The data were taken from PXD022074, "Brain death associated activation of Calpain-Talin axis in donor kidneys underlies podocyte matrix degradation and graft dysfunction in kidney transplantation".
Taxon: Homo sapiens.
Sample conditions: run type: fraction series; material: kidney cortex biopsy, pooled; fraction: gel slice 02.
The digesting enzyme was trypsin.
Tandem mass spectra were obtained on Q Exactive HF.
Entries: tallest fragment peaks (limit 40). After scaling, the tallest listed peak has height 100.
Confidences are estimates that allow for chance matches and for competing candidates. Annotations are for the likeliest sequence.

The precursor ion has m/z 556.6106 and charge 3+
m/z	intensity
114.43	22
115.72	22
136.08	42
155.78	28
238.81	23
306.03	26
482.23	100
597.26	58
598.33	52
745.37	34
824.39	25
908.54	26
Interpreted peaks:
136.08,Y immonium
482.23,y4+
597.26,y5+
598.33,b5+
745.37,b6+
824.39,y7+
Sequence: VNRIDM(ox)VNLDGSYR
ID confidence: strong, 90%
Could also be: -
Modifications: oxidation on M6
Calculated monoisotopic mass: 1666.8097 Da
Error: +0.2 ppm
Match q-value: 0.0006
Species: Homo sapiens
Observed mass: 1666.810 Da